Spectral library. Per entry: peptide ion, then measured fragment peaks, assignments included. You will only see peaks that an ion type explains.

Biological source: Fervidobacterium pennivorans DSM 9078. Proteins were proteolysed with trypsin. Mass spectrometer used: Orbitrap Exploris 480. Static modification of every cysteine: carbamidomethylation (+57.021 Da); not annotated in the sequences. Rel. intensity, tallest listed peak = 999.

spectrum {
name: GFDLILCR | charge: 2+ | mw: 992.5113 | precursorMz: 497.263
peak & mass/charge & RelativeIntensity & assignment \\
1 & 177.102 & 999 & a2 \\
2 & 120.081 & 912 & imm(F) \\
3 & 789.428 & 591 & y6 \\
4 & 561.318 & 556 & y4 \\
5 & 448.233 & 499 & y3 \\
6 & 320.124 & 484 & b3 \\
7 & 205.097 & 372 & b2 \\
8 & 674.402 & 323 & y5 \\
9 & 175.119 & 210 & y1 \\
10 & 201.123 & 187 & internal DL-CO \\
11 & 318.122 & 120 & y2-NH3 \\
12 & 335.149 & 118 & y2 \\
13 & 431.207 & 77 & y3-NH3 \\
14 & 229.118 & 68 & internal DL \\
15 & 263.103 & 61 & internal FD \\
16 & 199.180 & 57 & internal LI-CO \\
17 & 433.207 & 50 & b4 \\
18 & 405.211 & 49 & a4 \\
19 & 342.202 & 39 & internal DLI \\
20 & 274.122 & 35 & internal LC \\
21 & 227.175 & 27 & internal LI \\
22 & 158.092 & 27 & y1-NH3 \\
23 & 772.407 & 27 & y6-NH3 \\
24 & 771.416 & 25 & y6-H2O \\
25 & 544.293 & 25 & y4-NH3 \\
26 & 387.204 & 21 & internal ILC \\
27 & 500.290 & 21 & internal LILC \\
28 & 235.109 & 20 & internal FD-CO \\
29 & 133.043 & 19 & imm(C(cam)) \\
30 & 129.114 & 15 & imm(R) \\
}
P(correct): 0.99